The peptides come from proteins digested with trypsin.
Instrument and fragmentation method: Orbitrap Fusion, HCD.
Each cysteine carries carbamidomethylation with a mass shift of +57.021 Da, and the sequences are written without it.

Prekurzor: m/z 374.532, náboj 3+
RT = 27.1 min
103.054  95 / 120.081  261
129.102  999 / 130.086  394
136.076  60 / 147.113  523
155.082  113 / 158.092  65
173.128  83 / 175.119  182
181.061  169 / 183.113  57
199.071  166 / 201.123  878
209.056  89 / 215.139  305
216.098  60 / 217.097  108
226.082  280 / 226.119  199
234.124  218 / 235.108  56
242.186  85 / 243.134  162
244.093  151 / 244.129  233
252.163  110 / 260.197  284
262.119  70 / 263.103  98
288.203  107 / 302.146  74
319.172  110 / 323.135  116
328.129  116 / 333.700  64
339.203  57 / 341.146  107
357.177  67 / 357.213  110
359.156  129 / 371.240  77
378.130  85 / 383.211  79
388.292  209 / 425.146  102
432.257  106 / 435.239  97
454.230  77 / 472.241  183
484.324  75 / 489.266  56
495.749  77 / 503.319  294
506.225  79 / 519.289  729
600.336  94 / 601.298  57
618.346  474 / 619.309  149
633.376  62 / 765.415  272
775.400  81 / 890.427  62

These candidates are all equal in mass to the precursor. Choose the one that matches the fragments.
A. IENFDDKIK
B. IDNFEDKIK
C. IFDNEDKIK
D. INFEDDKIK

A

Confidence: almost certain, 99%
Assigned peaks:
mz,ion
120.081,F immonium
129.102,y1-H2O
130.086,y1-NH3
147.113,y1
215.139,a2
242.186,y2-H2O
243.134,b2
252.163,y4++
260.197,y2
357.177,b3
357.213,DKI internal
359.156,DDK internal
378.130,FDD internal
383.211,y6++
388.292,y3
472.241,DDKI internal
495.749,y8-H2O++
503.319,y4
506.225,FDDK internal
600.336,y5-H2O
618.346,y5
765.415,y6